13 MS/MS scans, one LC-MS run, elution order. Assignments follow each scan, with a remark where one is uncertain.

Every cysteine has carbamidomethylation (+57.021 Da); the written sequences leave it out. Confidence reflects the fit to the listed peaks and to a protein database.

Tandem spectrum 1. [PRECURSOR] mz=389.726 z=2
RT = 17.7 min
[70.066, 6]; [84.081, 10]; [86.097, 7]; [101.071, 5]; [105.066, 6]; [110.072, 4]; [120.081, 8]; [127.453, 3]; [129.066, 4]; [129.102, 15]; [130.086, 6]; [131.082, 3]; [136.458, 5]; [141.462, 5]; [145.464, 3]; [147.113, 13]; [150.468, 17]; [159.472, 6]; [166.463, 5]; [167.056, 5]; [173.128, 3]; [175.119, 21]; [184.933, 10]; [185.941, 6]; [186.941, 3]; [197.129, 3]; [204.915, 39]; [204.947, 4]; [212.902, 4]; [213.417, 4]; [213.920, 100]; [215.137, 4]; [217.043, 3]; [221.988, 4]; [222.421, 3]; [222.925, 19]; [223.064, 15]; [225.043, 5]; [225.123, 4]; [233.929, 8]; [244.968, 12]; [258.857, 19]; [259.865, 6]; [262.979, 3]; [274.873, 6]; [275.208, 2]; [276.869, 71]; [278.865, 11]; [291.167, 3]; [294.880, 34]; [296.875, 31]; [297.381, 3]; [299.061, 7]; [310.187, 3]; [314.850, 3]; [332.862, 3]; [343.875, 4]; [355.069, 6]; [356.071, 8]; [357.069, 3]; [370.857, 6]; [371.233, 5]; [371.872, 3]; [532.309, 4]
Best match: GAFVEKK
Estimated probability: 0.90
Assignments: {"84.081": "immonium K-NH3", "101.071": "a2", "120.081": "immonium F", "129.066": "b2", "129.102": "y1-H2O", "130.086": "y1-NH3", "147.113": "y1", "275.208": "y2"}

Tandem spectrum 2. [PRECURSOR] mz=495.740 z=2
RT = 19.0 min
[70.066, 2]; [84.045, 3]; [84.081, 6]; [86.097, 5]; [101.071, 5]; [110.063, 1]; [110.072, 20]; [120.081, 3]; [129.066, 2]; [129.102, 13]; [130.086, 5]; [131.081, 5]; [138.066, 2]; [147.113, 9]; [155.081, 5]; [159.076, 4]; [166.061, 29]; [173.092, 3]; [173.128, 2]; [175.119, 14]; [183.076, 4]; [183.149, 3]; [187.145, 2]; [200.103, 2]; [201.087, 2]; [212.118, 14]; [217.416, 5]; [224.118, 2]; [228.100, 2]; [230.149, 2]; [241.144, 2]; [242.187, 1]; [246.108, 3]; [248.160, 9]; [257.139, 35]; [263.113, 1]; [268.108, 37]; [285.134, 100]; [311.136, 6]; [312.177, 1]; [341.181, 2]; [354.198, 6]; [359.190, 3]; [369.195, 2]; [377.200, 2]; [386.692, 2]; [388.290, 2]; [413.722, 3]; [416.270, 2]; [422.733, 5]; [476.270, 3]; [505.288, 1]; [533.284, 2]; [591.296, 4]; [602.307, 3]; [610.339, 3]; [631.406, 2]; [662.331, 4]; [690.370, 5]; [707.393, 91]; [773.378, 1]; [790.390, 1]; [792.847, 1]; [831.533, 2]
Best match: EAQADVETK
Estimated probability: 0.90
Assignments: {"84.045": "immonium E-H2O", "84.081": "immonium K-NH3", "101.071": "immonium Q", "129.102": "y1-H2O", "130.086": "y1-NH3", "147.113": "y1", "173.092": "a2", "183.076": "b2-H2O", "201.087": "b2", "230.149": "y2-H2O", "248.160": "y2", "311.136": "b3-H2O", "359.190": "y3-H2O", "377.200": "y3", "386.692": "y7-H2O^2", "476.270": "y4", "591.296": "y5", "662.331": "y6", "773.378": "y7-NH3", "790.390": "y7"}

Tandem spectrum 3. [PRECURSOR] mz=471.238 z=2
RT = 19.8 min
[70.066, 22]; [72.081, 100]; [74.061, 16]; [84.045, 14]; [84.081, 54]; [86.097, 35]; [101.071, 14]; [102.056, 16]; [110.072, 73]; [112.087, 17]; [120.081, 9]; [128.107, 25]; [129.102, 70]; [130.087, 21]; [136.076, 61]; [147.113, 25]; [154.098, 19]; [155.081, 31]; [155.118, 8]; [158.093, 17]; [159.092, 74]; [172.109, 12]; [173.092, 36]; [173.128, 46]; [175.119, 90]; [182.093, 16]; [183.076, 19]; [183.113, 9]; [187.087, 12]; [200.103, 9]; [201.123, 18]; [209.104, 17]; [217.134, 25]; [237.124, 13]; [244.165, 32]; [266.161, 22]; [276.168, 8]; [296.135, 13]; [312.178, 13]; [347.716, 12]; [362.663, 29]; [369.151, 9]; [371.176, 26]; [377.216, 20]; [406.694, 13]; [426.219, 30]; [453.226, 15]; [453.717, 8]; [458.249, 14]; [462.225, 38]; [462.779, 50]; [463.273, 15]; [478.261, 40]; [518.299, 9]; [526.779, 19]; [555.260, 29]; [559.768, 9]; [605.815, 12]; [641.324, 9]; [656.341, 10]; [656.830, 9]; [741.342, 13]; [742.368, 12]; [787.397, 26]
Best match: QATYTTTR
Estimated probability: 0.99
Assignments: {"74.061": "immonium T", "84.045": "immonium Q-NH3", "101.071": "a1", "112.087": "immonium R-NH3", "136.076": "immonium Y", "158.093": "y1-NH3", "172.109": "a2", "175.119": "y1", "182.093": "b2-H2O", "183.076": "b2-NH3", "200.103": "b2", "276.168": "y2", "377.216": "y3", "462.225": "p-H2O^2", "478.261": "y4", "641.324": "y5", "742.368": "y6"}

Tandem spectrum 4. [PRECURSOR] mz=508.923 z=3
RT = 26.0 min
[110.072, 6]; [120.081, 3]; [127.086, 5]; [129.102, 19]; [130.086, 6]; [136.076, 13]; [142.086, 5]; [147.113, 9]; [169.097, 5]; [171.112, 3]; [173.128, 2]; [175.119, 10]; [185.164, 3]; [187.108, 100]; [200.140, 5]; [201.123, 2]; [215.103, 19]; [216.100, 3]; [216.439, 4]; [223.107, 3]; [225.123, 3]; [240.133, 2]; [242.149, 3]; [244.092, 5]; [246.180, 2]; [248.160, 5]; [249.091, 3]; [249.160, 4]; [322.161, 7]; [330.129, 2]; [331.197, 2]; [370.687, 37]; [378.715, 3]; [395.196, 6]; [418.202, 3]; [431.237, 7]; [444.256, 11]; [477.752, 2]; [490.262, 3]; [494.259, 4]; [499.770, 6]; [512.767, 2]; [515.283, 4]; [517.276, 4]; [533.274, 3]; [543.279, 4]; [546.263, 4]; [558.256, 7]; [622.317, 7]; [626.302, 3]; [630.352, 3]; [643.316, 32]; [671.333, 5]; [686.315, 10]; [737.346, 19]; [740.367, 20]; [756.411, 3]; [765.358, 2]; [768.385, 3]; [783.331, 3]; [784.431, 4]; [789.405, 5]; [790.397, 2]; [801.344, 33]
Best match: NEEKPVQM(ox)MFKK
Estimated probability: 0.60
Close rivals: NEEKPVQMM(ox)FKK (prob. 0.30)
Assignments for the leading candidate: {"120.081": "immonium F", "129.102": "y1-H2O", "130.086": "y1-NH3", "147.113": "y1", "216.100": "a2", "244.092": "b2", "512.767": "y8^2"}
Further peaks fit a co-eluting peptide: DVDGAYM(ox)TK, charge 2, m/z 508.22; its peaks: b2 215.103, y2 248.160, b3 330.129, y3 395.196, y4 558.256, y6 686.315, y7 801.344

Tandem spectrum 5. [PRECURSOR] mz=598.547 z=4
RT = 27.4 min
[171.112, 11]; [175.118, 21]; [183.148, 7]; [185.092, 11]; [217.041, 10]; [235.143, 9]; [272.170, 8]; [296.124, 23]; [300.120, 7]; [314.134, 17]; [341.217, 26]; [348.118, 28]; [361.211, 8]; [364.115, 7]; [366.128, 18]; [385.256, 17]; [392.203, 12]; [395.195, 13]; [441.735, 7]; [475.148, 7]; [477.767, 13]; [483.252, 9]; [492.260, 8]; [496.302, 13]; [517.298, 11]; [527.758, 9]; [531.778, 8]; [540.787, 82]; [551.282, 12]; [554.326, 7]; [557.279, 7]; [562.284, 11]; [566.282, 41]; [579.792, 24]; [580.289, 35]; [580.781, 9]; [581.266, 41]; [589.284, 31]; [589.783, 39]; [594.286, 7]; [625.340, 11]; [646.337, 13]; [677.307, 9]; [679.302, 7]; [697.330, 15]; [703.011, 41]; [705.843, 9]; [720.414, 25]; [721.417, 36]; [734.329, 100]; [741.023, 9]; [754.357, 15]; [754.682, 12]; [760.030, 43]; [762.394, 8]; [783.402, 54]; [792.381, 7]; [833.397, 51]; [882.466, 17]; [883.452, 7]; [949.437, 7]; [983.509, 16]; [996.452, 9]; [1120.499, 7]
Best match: IGNPLDRDTNHGPQNHEAHLR
Estimated probability: 0.90
Assignments: {"171.112": "b2", "175.118": "y1", "496.302": "y4", "551.282": "y9^2", "579.792": "y10^2", "594.286": "p-NH3^4", "625.340": "y5", "703.011": "y18^3", "741.023": "y19^3", "760.030": "y20^3", "762.394": "y6"}

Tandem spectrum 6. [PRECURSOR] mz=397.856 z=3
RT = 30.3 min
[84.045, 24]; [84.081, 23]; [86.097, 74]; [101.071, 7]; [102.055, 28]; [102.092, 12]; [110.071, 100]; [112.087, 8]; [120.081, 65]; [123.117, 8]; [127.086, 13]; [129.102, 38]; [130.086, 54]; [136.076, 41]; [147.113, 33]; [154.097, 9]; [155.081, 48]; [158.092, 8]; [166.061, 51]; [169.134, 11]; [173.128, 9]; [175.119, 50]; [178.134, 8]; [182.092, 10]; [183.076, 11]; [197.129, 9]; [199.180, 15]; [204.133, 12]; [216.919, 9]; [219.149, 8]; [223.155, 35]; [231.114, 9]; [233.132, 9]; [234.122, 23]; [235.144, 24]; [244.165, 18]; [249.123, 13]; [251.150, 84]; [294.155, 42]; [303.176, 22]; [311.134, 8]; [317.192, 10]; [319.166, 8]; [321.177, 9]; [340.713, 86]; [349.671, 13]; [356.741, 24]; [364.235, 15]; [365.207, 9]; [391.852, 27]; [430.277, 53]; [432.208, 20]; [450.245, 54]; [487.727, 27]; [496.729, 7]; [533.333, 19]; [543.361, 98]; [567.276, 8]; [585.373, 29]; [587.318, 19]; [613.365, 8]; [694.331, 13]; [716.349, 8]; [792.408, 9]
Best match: QAEFEHFQR
Estimated probability: 0.99
Assignments: {"84.045": "immonium E-H2O", "101.071": "a1", "102.055": "immonium E", "110.071": "immonium H", "112.087": "immonium R-NH3", "120.081": "immonium F", "158.092": "y1-NH3", "175.119": "y1", "182.092": "b2-H2O", "183.076": "b2-NH3", "294.155": "y4^2", "303.176": "y2", "311.134": "b3-H2O", "349.671": "y5-H2O^2", "391.852": "p-H2O^3", "432.208": "y6^2", "450.245": "y3", "487.727": "y7-H2O^2", "496.729": "y7^2", "716.349": "y5"}
Further peaks fit a co-eluting peptide: IHLLAAR, charge 2, m/z 397.26; its peaks: b2 251.150, y3 317.192, b3 364.235, y4 430.277, y5 543.361

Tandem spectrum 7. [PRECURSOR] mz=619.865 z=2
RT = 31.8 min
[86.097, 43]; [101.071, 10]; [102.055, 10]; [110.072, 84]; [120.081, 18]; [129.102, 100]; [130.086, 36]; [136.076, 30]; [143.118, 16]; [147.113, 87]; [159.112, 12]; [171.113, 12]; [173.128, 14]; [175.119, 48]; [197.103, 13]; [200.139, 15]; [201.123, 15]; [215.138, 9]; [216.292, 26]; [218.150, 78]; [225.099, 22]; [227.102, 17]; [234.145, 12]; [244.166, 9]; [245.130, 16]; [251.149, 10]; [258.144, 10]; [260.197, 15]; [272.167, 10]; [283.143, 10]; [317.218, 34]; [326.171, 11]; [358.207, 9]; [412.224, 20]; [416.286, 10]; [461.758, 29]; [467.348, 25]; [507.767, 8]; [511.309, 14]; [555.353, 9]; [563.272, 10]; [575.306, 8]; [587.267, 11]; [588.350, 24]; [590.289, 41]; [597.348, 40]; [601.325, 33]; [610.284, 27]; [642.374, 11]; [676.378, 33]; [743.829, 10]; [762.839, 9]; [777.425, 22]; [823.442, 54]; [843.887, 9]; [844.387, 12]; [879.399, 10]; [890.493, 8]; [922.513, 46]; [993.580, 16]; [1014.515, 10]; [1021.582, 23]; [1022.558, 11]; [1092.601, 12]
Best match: ARGQALPEVVAK
Estimated probability: 0.90
Assignments: {"86.097": "immonium L/I", "101.071": "immonium Q", "102.055": "immonium E", "129.102": "y1-H2O", "130.086": "y1-NH3", "147.113": "y1", "200.139": "y2-H2O", "201.123": "y2-NH3", "218.150": "y2", "317.218": "y3", "326.171": "int. PEV", "412.224": "b8^2", "416.286": "y4", "461.758": "b9^2", "597.348": "b6", "823.442": "b8", "922.513": "b9", "993.580": "y10-H2O", "1021.582": "b10"}

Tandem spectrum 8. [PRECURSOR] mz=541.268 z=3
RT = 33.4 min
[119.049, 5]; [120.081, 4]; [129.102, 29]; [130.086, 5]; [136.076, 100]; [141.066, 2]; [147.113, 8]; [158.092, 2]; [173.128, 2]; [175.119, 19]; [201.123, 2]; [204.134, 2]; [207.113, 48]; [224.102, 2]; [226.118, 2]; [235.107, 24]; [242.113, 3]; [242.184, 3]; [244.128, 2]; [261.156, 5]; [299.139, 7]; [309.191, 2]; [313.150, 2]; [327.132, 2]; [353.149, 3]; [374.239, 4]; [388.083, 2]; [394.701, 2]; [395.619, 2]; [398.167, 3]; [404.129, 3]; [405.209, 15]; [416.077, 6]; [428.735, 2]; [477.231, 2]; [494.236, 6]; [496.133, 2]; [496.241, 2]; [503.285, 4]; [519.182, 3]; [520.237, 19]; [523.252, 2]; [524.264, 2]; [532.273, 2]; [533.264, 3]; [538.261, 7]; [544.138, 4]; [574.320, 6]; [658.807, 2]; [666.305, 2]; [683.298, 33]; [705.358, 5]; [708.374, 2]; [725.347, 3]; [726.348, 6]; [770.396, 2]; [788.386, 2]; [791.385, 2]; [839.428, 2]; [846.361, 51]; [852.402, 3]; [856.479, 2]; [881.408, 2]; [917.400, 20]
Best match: KLPSQSEM(ox)MAEINK
Estimated probability: 0.90
Assignments: {"129.102": "y1-H2O", "130.086": "y1-NH3", "147.113": "y1", "242.184": "b2", "244.128": "y2-NH3", "261.156": "y2", "374.239": "y3", "503.285": "y4", "574.320": "y5", "705.358": "y6", "770.396": "b7", "852.402": "y7"}
Further peaks fit a co-eluting peptide: YAYYDTER, charge 2, m/z 540.74; its peaks: y1 175.119, b2 235.107, b3 398.167, y3 405.209, y4 520.237, y5 683.298, y6 846.361, y7 917.400

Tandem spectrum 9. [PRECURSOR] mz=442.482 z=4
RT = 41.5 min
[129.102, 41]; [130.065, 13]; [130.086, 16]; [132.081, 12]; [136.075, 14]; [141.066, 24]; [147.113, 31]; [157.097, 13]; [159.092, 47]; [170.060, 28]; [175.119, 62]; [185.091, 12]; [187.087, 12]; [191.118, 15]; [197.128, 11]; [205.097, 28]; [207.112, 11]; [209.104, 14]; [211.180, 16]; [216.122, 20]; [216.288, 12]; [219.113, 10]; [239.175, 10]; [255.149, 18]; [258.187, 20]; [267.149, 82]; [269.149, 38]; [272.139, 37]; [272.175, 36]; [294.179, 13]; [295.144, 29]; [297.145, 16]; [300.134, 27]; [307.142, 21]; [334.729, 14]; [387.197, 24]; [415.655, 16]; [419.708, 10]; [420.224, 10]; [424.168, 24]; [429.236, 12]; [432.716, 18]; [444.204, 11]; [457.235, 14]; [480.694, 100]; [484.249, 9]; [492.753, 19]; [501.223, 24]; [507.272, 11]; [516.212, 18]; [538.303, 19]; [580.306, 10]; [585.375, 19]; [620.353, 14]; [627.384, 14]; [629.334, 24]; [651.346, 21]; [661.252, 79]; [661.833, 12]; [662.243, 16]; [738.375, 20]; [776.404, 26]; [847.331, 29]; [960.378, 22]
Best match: WIQQNIAHFGGKPDR
Estimated probability: 0.90
Assignments: {"159.092": "immonium W", "175.119": "y1", "272.175": "a2", "387.197": "y3", "457.235": "y8^2", "484.249": "int. IQQN", "492.753": "y9^2", "629.334": "y6", "661.833": "y12-NH3^2", "776.404": "y7"}

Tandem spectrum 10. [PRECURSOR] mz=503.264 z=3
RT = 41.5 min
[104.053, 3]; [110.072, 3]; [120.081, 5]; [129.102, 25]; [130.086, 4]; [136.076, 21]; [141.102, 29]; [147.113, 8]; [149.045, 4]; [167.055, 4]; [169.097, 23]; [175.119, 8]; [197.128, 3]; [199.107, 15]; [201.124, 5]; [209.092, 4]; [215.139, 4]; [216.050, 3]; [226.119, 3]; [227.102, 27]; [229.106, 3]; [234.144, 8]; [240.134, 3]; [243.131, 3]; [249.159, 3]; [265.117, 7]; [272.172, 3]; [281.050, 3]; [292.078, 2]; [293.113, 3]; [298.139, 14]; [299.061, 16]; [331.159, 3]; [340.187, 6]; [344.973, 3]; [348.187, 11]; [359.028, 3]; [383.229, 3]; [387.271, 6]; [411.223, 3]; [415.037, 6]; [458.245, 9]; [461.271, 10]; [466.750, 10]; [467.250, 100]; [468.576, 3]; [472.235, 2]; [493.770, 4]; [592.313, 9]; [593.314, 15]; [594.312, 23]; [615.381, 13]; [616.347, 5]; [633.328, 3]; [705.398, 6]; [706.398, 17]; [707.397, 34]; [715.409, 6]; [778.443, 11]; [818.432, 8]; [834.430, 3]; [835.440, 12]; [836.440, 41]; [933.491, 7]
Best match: WYRAPEIMLNSK
Estimated probability: 0.90
Assignments: {"104.053": "immonium M", "129.102": "y1-H2O", "130.086": "y1-NH3", "136.076": "immonium Y", "147.113": "y1", "234.144": "y2", "331.159": "y3-NH3", "348.187": "y3", "461.271": "y4", "592.313": "y5", "705.398": "y6", "834.430": "y7"}

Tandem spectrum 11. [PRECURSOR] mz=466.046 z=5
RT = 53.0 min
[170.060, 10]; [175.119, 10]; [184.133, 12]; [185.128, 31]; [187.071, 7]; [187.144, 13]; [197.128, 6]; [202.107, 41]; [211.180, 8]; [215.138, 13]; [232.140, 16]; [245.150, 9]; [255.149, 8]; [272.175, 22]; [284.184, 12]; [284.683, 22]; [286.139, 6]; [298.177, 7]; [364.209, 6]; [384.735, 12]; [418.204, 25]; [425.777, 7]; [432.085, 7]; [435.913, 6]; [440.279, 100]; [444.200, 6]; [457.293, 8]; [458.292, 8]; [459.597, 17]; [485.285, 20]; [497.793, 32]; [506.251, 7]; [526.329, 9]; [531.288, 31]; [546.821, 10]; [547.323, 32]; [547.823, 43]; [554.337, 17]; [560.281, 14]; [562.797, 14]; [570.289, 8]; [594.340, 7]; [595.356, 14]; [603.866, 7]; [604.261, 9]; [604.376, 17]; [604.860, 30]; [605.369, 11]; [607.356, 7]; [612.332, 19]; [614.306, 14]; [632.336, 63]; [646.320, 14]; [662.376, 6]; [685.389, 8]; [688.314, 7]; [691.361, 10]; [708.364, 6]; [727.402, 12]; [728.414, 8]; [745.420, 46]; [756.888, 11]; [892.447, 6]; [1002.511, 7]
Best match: ALETKPSSPYLHFQIGLCHK
Estimated probability: 0.90
Assignments: {"185.128": "b2", "444.200": "y3", "570.289": "y9^2", "614.306": "y5", "708.364": "y11^2", "727.402": "b7", "756.888": "y12^2", "892.447": "y15^2", "1002.511": "y8"}

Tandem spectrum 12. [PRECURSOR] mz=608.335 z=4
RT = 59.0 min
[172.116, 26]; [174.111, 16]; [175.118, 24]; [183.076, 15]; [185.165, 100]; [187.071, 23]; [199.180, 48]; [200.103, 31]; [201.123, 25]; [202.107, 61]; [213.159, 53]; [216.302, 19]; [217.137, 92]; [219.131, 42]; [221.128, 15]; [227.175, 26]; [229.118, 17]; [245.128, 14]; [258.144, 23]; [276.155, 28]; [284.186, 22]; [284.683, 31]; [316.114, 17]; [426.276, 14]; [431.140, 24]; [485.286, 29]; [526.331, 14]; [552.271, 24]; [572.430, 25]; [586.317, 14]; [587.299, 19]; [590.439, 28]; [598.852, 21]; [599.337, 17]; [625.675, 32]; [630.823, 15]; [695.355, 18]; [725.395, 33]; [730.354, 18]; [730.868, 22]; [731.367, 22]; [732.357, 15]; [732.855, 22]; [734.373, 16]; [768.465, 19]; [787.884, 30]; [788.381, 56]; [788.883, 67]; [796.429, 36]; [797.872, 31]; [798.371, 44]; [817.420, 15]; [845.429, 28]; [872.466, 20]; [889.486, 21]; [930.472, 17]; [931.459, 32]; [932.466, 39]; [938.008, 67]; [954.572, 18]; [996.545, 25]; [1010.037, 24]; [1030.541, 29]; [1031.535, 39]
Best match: LVAQGSPPLKEWQSLAGPHSSKL
Estimated probability: 0.90
Assignments: {"185.165": "a2", "213.159": "b2", "625.675": "y17^3", "725.395": "y7", "796.429": "y8", "889.486": "y16^2", "938.008": "y17^2", "996.545": "y10", "1010.037": "y19^2"}

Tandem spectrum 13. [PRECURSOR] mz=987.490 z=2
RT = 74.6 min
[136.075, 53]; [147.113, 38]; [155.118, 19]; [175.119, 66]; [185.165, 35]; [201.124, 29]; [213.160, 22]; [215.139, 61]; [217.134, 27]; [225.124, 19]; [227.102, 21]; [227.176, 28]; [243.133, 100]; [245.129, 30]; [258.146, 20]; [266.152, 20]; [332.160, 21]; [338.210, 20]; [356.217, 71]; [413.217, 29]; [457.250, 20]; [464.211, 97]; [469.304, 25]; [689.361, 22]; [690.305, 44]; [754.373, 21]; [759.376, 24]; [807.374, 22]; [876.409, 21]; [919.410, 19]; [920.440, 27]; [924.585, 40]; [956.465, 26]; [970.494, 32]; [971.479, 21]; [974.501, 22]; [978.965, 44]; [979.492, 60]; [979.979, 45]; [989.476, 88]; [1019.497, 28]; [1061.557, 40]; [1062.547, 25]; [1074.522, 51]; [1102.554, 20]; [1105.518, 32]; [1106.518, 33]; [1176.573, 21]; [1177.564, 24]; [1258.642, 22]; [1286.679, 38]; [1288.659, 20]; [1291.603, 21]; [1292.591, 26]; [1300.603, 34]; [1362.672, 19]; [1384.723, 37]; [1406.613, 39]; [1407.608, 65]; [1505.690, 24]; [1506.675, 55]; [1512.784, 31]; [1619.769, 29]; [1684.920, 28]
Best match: EIILVDDASVDDYLHEK
Estimated probability: 0.99
Assignments: {"136.075": "immonium Y", "147.113": "y1", "215.139": "a2", "225.124": "b2-H2O", "243.133": "b2", "258.146": "y2-H2O", "338.210": "b3-H2O", "356.217": "b3", "413.217": "y3", "469.304": "b4", "689.361": "y5", "919.410": "y7", "978.965": "p-NH3^2", "1105.518": "y9", "1106.518": "y9 isotope", "1176.573": "y10", "1291.603": "y11", "1406.613": "y12", "1407.608": "y12 isotope", "1505.690": "y13"}

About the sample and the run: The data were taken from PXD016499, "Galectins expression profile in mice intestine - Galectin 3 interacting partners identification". Source species: Mus musculus. Experimental condition: strain: C57BL/6; material: jejunum enterocytes. The proteins underwent trypsin digestion. Fragmentation mode: HCD.